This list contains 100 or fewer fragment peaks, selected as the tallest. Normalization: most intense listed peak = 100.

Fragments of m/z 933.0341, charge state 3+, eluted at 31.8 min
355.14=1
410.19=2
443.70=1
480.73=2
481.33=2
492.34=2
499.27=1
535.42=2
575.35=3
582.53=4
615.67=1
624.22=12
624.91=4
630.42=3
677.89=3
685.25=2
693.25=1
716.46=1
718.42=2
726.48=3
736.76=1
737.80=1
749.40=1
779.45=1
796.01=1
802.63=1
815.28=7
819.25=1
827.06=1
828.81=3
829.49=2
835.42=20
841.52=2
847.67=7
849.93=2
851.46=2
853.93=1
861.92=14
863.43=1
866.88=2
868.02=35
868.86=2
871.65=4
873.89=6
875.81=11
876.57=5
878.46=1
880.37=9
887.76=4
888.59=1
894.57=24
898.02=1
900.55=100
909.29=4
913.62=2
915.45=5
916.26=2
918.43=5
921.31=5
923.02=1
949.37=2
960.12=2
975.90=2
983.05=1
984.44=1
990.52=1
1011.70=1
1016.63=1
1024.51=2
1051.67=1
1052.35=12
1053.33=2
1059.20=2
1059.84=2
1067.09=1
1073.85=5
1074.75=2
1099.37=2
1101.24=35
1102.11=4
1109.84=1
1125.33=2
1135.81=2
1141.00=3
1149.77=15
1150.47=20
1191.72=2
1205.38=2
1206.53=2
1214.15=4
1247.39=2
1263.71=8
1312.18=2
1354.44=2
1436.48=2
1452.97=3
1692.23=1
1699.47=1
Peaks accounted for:
mz,ion
582.53,y5
1150.47,y9
624.22,y10^2
880.37,y23^3
1312.18,b24^2
575.35,y10-H3PO4^2
875.81,y14-H3PO4^2
1141.00,y19-H2O^2
481.33,b6-H2O
815.28,b16-H2O^2
975.90,b19-H3PO4^2
1059.84,b20-H3PO4^2
1099.37,b20-H2O^2
1052.35,y9-H3PO4 or y18-H3PO4^2
1101.24,y18^2 or y19-H3PO4^2
1149.77,y19^2 or y10-H3PO4
900.55,prec-H3PO4^3
Shortlist:
#1 ASGPGEPGPQAPS(+79.97)RT(+79.97)PS(+79.97)PHS(+79.97)PNPVR - likely, 80%
#2 another sequence or form - long shot, 20%
Precursor neutral mass: 2796.080 Da

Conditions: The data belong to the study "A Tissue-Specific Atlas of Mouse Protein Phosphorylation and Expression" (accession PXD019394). The sample was taken from Mus musculus. Sample details: run type: fraction series; material: testis; extract: phosphopeptides, SCX-IMAC enrichment; fraction: 5. Digestion: trypsin. How were the spectra acquired? On LTQ Orbitrap, using CID. Fragments were measured at unit resolution, so match them within 0.5 m/z.